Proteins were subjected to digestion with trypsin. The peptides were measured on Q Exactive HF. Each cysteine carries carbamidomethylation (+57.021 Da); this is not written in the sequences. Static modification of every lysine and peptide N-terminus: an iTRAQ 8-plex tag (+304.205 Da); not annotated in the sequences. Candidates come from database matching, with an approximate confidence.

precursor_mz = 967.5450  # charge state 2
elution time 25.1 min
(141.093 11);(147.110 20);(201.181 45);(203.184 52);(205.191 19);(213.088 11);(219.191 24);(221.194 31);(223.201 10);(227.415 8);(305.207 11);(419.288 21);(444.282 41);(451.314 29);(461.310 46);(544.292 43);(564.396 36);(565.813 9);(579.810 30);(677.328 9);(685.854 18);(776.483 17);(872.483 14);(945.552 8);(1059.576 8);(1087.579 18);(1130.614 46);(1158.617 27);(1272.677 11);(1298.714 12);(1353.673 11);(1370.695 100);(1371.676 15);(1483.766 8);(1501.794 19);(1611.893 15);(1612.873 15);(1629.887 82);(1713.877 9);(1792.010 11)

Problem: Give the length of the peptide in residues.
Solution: A total of 12 residues.

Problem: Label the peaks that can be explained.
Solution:
213.088: internal PD
451.314: y1
461.310: b1
544.292: b7^2
564.396: y2
579.810: b8^2
677.328: b10-NH3^2
685.854: b10^2
776.483: y4
872.483: b5
1059.576: a7
1087.579: b7
1130.614: a8
1158.617: b8
1353.673: b10-NH3
1370.695: b10
1483.766: b11

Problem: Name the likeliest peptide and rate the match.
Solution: RPQGETNAPDLK [firm]

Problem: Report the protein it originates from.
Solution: Nidogen-2 (A0A8C2NTB4), residues 485 to 496 (other genes whose proteins hold it: 7).

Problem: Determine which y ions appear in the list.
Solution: y1, y2 and y4.